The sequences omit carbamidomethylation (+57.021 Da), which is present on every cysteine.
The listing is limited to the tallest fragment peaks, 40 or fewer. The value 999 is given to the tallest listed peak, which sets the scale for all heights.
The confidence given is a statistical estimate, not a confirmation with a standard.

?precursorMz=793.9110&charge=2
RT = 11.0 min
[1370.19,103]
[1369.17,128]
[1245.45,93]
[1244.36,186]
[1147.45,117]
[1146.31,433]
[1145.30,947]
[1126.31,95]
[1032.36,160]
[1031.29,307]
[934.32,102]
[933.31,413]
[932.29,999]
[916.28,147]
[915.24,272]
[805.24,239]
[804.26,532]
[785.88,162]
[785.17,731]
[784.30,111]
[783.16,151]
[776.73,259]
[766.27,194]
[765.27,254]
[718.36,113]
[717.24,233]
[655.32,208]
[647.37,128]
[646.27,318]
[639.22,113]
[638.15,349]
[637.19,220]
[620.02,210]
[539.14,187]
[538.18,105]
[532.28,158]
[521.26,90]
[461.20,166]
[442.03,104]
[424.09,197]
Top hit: LGATVNVQSANANEAK
Confidence: 99%
PTMs: none
Chemical formula: C65H111N21O25
Calculated monoisotopic mass: 1585.8060 Da
Error: +0.9 ppm
Intensity explained: 85%
Peak assignments:
461.20,y4
532.28,y5
646.27,y6
717.24,y7
804.26,y8
932.29,y9
1031.29,y10
1145.30,y11
1244.36,y12
442.03,b5
655.32,b7
783.16,b8
1126.31,b12
915.24,y9-NH3
424.09,b5-H2O
538.18,b6-H2O
539.14,b6-NH3
637.19,b7-H2O
638.15,b7-NH3
765.27,b8-H2O
785.17,precursor-H2O^2
639.22,b7-NH3+i
647.37,y6+i
718.36,y7+i
805.24,y8+i
916.28,y9-NH3+i
933.31,y9+i
1032.36,y10+i
1146.31,y11+i
1245.45,y12+i

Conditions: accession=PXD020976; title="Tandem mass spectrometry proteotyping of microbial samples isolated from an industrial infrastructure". The peptides result from digestion with trypsin. Acquisition was done on LTQ Orbitrap. Fragment m/z values are accurate only to about 0.5.